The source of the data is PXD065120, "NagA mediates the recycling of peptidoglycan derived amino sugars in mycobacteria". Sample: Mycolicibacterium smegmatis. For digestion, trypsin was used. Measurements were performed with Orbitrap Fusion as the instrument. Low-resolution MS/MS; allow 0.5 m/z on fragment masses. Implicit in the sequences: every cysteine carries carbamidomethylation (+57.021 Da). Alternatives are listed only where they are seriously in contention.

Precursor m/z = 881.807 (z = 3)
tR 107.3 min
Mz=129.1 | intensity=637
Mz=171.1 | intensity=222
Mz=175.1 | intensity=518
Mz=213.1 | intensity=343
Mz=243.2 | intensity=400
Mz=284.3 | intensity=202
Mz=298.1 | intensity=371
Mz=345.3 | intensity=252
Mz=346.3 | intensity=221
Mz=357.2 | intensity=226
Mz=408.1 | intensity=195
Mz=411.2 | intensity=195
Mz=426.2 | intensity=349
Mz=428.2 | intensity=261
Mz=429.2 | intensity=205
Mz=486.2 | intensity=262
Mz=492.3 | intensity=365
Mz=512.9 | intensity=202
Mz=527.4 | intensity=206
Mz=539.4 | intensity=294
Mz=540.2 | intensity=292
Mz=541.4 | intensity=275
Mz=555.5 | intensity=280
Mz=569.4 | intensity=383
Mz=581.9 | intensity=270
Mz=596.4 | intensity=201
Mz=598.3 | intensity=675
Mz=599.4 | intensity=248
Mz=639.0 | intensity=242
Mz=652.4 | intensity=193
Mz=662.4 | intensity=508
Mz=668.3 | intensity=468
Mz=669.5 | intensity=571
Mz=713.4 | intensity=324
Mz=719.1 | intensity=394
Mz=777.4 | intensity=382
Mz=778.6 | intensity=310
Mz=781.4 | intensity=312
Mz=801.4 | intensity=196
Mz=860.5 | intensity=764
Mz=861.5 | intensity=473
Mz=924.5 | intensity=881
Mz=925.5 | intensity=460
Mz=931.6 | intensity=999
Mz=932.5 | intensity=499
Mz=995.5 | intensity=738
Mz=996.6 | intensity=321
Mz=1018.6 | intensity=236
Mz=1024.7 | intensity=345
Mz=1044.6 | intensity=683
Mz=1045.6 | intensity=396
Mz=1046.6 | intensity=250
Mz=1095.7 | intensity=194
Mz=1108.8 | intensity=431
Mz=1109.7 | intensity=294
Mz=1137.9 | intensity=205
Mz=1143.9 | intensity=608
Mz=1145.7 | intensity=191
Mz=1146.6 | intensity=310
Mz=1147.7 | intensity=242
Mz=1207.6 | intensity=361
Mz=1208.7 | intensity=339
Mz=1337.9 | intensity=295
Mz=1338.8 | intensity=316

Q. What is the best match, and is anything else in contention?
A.
* LEKPEAIENLEAVVLAFDAVM(ox)VAR 0.99

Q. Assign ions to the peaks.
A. 175.1 (y1) | 243.2 (b2) | 345.3 (y3) | 492.3 (y4) | 512.9 (b9++) | 569.4 (b10++) | 662.4 (y6) | 668.3 (b6) | 669.5 (b12++) | 719.1 (b13++) | 777.4 (y7) | 781.4 (b7) | 801.4 (y22+++ or y15-H2O++) | 860.5 (b16++) | 924.5 (y8) | 925.5 (y8 13C) | 995.5 (y9) | 996.6 (y9 13C) | 1207.6 (y11) | 1208.7 (y11 13C)